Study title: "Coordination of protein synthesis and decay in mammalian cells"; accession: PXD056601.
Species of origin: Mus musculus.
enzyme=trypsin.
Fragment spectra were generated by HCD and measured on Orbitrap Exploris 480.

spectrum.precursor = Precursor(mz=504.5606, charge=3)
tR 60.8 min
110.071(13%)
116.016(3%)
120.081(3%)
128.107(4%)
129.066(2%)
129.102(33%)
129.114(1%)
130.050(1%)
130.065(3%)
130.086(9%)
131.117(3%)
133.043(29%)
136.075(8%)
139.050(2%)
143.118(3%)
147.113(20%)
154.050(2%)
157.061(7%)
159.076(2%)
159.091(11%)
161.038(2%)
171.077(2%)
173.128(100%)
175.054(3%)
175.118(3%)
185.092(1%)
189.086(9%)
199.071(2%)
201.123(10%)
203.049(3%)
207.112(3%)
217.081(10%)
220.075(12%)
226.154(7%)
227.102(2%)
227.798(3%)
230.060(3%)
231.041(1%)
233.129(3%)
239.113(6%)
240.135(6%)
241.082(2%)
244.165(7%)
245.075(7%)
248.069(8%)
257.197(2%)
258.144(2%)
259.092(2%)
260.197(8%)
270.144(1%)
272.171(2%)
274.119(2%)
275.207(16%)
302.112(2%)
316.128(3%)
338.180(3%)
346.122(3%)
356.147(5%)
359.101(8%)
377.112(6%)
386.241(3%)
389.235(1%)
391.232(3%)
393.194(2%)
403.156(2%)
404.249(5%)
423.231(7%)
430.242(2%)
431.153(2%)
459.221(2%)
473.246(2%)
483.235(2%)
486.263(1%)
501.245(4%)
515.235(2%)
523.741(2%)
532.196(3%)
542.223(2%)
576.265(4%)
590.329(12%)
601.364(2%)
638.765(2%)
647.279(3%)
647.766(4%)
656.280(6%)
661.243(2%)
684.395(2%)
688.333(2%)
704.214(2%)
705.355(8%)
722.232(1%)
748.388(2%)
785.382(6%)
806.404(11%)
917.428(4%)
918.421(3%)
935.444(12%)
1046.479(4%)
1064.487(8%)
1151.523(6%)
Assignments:
y1 +K	147.113
y2 +K	275.207
y3 +E	404.249
y4 +W	590.329
y5 +D	705.355
y6 +T	806.404
y7 +E	935.444
y8 +E	1064.487
y9 +S	1151.523
y9++	576.265
y10++ +C[Carbamidomethyl]	656.280
b2 +SL	201.123
y1-H2O	129.102
y1-NH3	130.086
y2-H2O	257.197
y3-H2O	386.241
y5-NH3	688.333
y7-H2O	917.428
y7-NH3	918.421
y7-H2O++	459.221
y8-H2O	1046.479
y8-H2O++	523.741
y10-H2O++	647.279
y10-NH3++	647.766
a2	173.128
internal SE-CO	189.086
internal SE-H2O	199.071
internal SE	217.081
internal C[Carbamidomethyl]S-CO	220.075
internal C[Carbamidomethyl]S-H2O	230.060
internal EK-H2O	240.135
internal EE-H2O	241.082
internal C[Carbamidomethyl]S	248.069
internal EK	258.144
internal EE	259.092
internal DW-CO	274.119
internal DW	302.112
internal WE	316.128
internal SEE	346.122
internal C[Carbamidomethyl]SE-H2O	359.101
internal C[Carbamidomethyl]SE	377.112
internal DWE	431.153
imm C(cam)	133.043
imm W	159.091
Best match: SLC[Carbamidomethyl]SEETDWEKK [99%]
Mods: carbamidomethylation on C3
Monoisotopic mass: 1510.6610 Da
Precursor mass error: -0.7 ppm
Explained intensity: 70%
Backbone bonds with an ion: 10 of 11
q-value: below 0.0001
Species: Mus musculus
Precursor neutral mass: 1510.660 Da
Residues the ladder does not order: S1-L2